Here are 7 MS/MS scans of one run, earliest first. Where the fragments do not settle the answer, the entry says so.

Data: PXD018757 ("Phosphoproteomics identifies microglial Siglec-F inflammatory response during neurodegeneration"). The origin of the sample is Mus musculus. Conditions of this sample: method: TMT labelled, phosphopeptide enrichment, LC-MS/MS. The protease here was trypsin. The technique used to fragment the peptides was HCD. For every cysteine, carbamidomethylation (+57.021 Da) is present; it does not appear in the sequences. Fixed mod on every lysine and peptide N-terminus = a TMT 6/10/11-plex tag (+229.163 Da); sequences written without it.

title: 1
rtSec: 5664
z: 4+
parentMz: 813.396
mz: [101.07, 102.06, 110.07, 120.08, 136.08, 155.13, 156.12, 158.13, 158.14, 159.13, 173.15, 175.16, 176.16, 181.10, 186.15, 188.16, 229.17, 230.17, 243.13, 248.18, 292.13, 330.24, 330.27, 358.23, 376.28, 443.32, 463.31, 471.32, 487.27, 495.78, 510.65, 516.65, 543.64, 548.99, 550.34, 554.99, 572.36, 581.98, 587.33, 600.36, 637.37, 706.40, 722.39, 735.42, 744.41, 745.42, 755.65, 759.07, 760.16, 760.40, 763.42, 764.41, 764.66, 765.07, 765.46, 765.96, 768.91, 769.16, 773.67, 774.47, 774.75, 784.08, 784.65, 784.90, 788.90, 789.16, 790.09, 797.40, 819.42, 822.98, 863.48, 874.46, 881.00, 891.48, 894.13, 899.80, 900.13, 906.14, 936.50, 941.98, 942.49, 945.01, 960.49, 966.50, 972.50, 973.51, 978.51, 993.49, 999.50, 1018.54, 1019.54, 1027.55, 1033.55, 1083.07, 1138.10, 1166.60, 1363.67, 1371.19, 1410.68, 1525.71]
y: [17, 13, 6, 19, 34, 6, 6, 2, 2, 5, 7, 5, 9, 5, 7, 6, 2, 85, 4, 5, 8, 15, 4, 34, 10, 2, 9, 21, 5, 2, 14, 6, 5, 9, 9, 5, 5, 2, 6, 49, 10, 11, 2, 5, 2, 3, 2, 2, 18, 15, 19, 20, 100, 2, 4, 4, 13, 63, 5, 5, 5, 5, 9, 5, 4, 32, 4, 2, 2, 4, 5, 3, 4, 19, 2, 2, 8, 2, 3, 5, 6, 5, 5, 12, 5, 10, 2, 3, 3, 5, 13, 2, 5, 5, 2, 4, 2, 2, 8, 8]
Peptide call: QLEYQQFEDDKLS(ph)QRS(ph)SSSK, good / QLEYQQFEDDKLS(ph)QRSS(ph)SSK, speculative
Positional isomers that this scan does not fully resolve.
Mods: phosphorylation on S13 and phosphorylation on S16; Explained intensity: 44%
Fragment ions under the best match: 376.28 -> y1 +K, 463.31 -> y2 +S, 550.34 -> y3 +S, 637.37 -> y4 +S, 358.23 -> b1 +Q, 471.32 -> b2 +L, 600.36 -> b3 +E, 763.42 -> b4 +Y, 891.48 -> b5 +Q, 1019.54 -> b6 +Q, 1166.60 -> b7 +F, 1410.68 -> b9 +ED, 1525.71 -> b10 +D, 941.98 -> b11 2+ +K, 706.40 -> y5-H3PO4, 495.78 -> y7-H3PO4 2+, 745.42 -> b4-H2O, 330.24 -> a1, 443.32 -> a2, 572.36 -> a3, 735.42 -> a4, 788.90 -> precursor-H3PO4 4+, 101.07 -> immonium Q, 102.06 -> immonium E, 120.08 -> immonium F, 136.08 -> immonium Y, 230.17 -> intact tag, 942.49 -> b11 2+ M+1

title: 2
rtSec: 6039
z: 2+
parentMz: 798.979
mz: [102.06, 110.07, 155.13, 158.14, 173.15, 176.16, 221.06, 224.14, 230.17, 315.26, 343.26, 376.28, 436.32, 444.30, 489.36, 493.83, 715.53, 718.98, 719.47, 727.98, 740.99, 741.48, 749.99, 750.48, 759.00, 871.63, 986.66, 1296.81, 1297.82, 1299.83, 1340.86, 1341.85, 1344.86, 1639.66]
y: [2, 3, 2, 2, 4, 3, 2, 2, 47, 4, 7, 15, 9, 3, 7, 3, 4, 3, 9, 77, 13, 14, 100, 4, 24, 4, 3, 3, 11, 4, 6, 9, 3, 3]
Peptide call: ITS(ph)DRLLIK, firm
Mods: phosphorylation on S3; Explained intensity: 50%
Fragment ions: 376.28 -> y1 +K, 489.36 -> y2 +I, 715.53 -> y4 +LL, 871.63 -> y5 +R, 436.32 -> y5 2+, 986.66 -> y6 +D, 493.83 -> y6 2+, 343.26 -> b1 +I, 444.30 -> b2 +T, 315.26 -> a1, 749.99 -> precursor-H3PO4 2+, 230.17 -> intact tag

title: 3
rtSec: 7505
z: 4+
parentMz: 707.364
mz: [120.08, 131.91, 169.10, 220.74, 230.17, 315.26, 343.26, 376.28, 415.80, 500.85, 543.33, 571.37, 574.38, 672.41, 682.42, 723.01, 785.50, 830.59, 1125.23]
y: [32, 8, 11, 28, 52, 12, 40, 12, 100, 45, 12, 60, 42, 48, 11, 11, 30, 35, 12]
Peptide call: IVETINS(ph)DS(ph)DSEFGIPKK, fair / IVETINS(ph)DSDS(ph)EFGIPKK, speculative / IVETINSDS(ph)DS(ph)EFGIPKK, speculative
Positional isomers that this scan does not fully resolve.
Fragment ions under the best match: 376.28 -> y1 +K, 830.59 -> y3 +PK, 415.80 -> y3 2+, 500.85 -> y5 2+ +GI, 574.38 -> y6 2+ +F, 682.42 -> y8 2+ +SE, 343.26 -> b1 +I, 571.37 -> b3 +VE, 672.41 -> b4 +T, 785.50 -> b5 +I, 315.26 -> a1, 120.08 -> immonium F, 230.17 -> intact tag

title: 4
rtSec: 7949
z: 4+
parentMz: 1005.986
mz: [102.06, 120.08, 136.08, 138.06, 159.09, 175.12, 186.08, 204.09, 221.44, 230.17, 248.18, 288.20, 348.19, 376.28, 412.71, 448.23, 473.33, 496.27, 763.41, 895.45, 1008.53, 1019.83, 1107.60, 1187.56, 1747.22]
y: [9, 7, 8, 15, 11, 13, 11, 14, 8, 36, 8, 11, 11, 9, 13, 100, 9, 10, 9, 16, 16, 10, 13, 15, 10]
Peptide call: EHAQEAIVWQQPPPTS(ph)PEPLEDEDRQTDAELR, tentative / EHAQEAIVWQQPPPTSPEPLEDEDRQT(ph)DAELR, speculative / EHAQEAIVWQQPPPT(ph)SPEPLEDEDRQTDAELR, speculative
Positional isomers that this scan does not fully resolve.
Fragment ions under the best match: 175.12 -> y1 +R, 288.20 -> y2 +L, 496.27 -> b2 +EH, 348.19 -> b4 2+ +AQ, 412.71 -> b5 2+ +E, 895.45 -> b6 +A, 448.23 -> b6 2+, 1008.53 -> b7 +I, 1107.60 -> b8 +V, 1187.56 -> y21-H3PO4 2+, 102.06 -> immonium E, 159.09 -> immonium W, 230.17 -> intact tag

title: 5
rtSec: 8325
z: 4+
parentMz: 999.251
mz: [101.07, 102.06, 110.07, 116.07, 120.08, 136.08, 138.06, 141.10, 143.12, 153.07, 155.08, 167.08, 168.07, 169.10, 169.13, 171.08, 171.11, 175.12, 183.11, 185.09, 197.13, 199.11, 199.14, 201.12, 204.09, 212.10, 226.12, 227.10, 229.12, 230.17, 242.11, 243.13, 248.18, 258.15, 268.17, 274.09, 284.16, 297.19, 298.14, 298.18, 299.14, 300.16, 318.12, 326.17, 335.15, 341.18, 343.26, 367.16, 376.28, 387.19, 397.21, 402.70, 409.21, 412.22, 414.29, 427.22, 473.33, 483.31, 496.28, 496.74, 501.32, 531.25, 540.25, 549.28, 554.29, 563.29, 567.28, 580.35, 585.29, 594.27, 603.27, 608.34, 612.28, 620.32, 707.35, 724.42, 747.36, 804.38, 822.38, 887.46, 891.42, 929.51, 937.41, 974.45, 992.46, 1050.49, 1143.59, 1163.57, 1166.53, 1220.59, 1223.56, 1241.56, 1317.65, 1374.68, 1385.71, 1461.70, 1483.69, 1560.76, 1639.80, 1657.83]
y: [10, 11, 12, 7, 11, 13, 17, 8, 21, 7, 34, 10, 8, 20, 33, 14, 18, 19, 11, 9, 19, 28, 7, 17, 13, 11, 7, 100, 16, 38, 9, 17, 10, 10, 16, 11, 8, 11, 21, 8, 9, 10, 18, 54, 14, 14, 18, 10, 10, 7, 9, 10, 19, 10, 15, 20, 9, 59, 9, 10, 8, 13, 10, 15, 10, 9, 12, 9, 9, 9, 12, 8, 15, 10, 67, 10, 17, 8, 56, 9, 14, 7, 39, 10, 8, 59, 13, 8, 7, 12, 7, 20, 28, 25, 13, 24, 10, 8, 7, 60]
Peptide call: LAS(ph)PSGSTSSGLEVVAPEVTSAPVSGPGILDDSATICR, good / LASPS(ph)GSTSSGLEVVAPEVTSAPVSGPGILDDSATICR, speculative
Positional isomers that this scan does not fully resolve.
Mods: phosphorylation on S3; Explained intensity: 74%
Fragment ions under the best match: 175.12 -> y1 +R, 335.15 -> y2 +C, 549.28 -> y4 +TI, 620.32 -> y5 +A, 707.35 -> y6 +S, 937.41 -> y8 +DD, 1050.49 -> y9 +L, 1163.57 -> y10 +I, 1220.59 -> y11 +G, 1317.65 -> y12 +P, 1374.68 -> y13 +G, 1461.70 -> y14 +S, 1560.76 -> y15 +V, 1657.83 -> y16 +P, 343.26 -> b1 +L, 414.29 -> b2 +A, 1241.56 -> b11, 1483.69 -> b13 +LE, 318.12 -> y2-NH3, 1639.80 -> y16-H2O, 483.31 -> b3-H3PO4, 747.36 -> b5-H2O, 724.42 -> b6-H3PO4, 804.38 -> b6-H2O, 891.42 -> b7-H2O, 992.46 -> b8-H2O, 1166.53 -> b10-H2O, 1143.59 -> b11-H3PO4, 1223.56 -> b11-H2O, 1385.71 -> b13-H3PO4, 141.10 -> int. AP-CO, 143.12 -> int. GL-CO, 155.08 -> int. GP, 167.08 -> int. PS-H2O, 169.10 -> int. AP, 169.13 -> int. PV-CO, 171.11 -> int. GL, 183.11 -> int. VT-H2O, 185.09 -> int. PS, 197.13 -> int. PV, 199.11 -> int. PE-CO, 199.14 -> int. VV, 201.12 -> int. VT, 212.10 -> int. GPG, 227.10 -> int. PE, 229.12 -> int. EV, 242.11 -> int. PSG, 243.13 -> int. LE, 258.15 -> int. SGL, 268.17 -> int. VAP, 284.16 -> int. PVS, 298.14 -> int. APE, 299.14 -> int. SGPG, 300.16 -> int. GLE, 326.17 -> int. PEV, 341.18 -> int. PVSG, 387.19 -> int. SGLE, 397.21 -> int. VAPE, 427.22 -> int. PEVT, 496.28 -> int. PGILD, 585.29 -> int. PEVTSA, 102.06 -> immonium E, 230.17 -> intact tag

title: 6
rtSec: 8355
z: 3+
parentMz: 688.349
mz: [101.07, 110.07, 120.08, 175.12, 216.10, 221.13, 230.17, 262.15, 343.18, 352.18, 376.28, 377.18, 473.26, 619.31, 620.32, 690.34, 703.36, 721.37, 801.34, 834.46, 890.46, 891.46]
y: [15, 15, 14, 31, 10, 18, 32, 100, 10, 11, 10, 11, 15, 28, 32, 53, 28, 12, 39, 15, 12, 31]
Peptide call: SSS(ph)FTLLQSLAIEDSR, tentative / SS(ph)SFTLLQSLAIEDSR, speculative / S(ph)SSFTLLQSLAIEDSR, speculative
Positional isomers that this scan does not fully resolve.
Fragment ions under the best match: 175.12 -> y1 +R, 262.15 -> y2 +S, 377.18 -> y3 +D, 619.31 -> y5 +IE, 690.34 -> y6 +A, 890.46 -> y8 +SL, 473.26 -> b3-H3PO4, 721.37 -> b5-H3PO4, 801.34 -> b5-H2O, 834.46 -> b6-H3PO4, 216.10 -> int. QS, 101.07 -> immonium Q, 120.08 -> immonium F, 230.17 -> intact tag

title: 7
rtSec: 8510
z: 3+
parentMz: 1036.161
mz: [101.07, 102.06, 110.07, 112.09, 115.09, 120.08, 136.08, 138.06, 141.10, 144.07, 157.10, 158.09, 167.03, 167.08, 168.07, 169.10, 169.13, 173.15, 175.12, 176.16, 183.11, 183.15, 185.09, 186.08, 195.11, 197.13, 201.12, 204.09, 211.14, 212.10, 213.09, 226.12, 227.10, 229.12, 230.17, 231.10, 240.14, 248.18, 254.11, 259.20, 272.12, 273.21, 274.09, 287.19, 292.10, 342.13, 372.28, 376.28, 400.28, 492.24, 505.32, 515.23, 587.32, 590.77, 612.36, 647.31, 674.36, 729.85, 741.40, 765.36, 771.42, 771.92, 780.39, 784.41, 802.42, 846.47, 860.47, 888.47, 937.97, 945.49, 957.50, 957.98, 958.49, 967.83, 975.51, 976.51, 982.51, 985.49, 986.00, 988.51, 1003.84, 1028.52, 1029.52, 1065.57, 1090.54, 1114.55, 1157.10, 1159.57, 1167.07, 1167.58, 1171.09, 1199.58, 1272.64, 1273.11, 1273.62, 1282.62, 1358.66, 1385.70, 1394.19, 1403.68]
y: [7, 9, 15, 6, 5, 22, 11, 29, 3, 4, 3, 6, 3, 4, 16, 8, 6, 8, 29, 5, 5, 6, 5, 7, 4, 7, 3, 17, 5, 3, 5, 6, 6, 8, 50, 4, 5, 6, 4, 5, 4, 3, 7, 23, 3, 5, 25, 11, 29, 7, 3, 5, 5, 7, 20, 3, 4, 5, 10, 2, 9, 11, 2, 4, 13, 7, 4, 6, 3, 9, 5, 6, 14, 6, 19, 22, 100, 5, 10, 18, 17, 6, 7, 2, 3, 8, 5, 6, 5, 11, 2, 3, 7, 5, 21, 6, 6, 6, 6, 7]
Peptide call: GLPDEFGM(ox)PYDRILS(ph)DEQLLSTER, firm
Mods: oxidation on M8 and phosphorylation on S15; Explained intensity: 40%
Fragment ions: 175.12 -> y1 +R, 492.24 -> y4 +STE, 846.47 -> y7 +QLL, 975.51 -> y8 +E, 1090.54 -> y9 +D, 287.19 -> b1 +G, 400.28 -> b2 +L, 612.36 -> b4 +PD, 741.40 -> b5 +E, 888.47 -> b6 +F, 945.49 -> b7 +G, 158.09 -> y1-NH3, 957.50 -> y8-H2O, 958.49 -> y8-NH3, 1159.57 -> y10-H3PO4, 1272.64 -> y11-H3PO4, 771.42 -> y13-H3PO4 2+, 1028.52 -> b8-CH4SO, 259.20 -> a1, 372.28 -> a2, 860.47 -> a6, 342.13 -> int. PDE, 101.07 -> immonium Q, 102.06 -> immonium E, 112.09 -> immonium R-NH3, 120.08 -> immonium F, 136.08 -> immonium Y, 230.17 -> intact tag, 771.92 -> y13-H3PO4 2+ M+1, 1029.52 -> b8-CH4SO M+1